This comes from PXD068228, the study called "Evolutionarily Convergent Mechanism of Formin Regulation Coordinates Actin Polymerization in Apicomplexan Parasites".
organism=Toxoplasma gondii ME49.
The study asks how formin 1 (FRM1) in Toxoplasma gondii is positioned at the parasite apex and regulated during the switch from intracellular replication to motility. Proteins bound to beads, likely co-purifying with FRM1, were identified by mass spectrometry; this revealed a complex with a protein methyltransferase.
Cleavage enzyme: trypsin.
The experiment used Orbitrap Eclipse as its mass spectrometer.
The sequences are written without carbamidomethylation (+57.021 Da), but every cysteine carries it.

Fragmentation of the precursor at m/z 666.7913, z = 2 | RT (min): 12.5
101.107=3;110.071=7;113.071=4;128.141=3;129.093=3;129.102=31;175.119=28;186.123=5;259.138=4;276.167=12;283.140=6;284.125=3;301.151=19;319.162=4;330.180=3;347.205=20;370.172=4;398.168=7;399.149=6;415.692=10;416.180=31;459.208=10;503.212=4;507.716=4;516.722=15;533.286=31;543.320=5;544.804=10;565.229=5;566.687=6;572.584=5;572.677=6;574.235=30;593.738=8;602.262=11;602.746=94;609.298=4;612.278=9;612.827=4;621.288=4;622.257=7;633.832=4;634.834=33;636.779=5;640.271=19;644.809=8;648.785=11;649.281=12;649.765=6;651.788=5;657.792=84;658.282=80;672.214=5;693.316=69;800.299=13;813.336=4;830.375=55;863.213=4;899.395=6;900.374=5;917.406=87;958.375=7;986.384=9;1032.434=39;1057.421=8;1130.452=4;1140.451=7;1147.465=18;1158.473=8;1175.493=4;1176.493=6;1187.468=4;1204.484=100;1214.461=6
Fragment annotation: {"y_1": 175.12, "y_2": 276.17, "y_3": 347.21, "y_4": 533.29, "y_5": 693.32, "y_6": 830.38, "y_6 2+": 415.69, "y_7": 917.41, "y_7 2+": 459.21, "y_8": 1032.43, "y_8 2+": 516.72, "y_9": 1147.47, "y_9 2+": 574.24, "y_10": 1204.48, "y_10 2+": 602.75, "b_2": 186.12, "b_3": 301.15, "b_4": 416.18, "b_5": 503.21, "b_6": 640.27, "b_7": 800.30, "b_8": 986.38, "b_9": 1057.42, "b_10": 1158.47, "y_2-NH3": 259.14, "y_3-NH3": 330.18, "y_7-H2O": 899.40, "y_7-NH3": 900.37, "y_8-H2O 2+": 507.72, "y_9-H2O 2+": 565.23, "y_10-NH3": 1187.47, "y_10-H2O 2+": 593.74, "b_3-H2O": 283.14, "b_3-NH3": 284.13, "b_4-H2O": 398.17, "b_4-NH3": 399.15, "b_6-H2O": 622.26, "b_10-H2O": 1140.45, "a_1": 101.11, "a_6": 612.28, "prec-H2O 2+": 657.79, "prec-NH3 2+": 658.28, "imm H": 110.07}
First choice: KGDDSHCWATR, almost certain, 99%
Formula: C54H81N19O19S
Calculated monoisotopic mass: 1331.5677 Da
Backbone bonds with an ion: 10 of 10
Source protein: Rhoptry neck protein RON5 (RON5, S8ERS3)
Location: 1549-1559
Measured neutral mass: 1331.568 Da
Residues the ladder does not order: none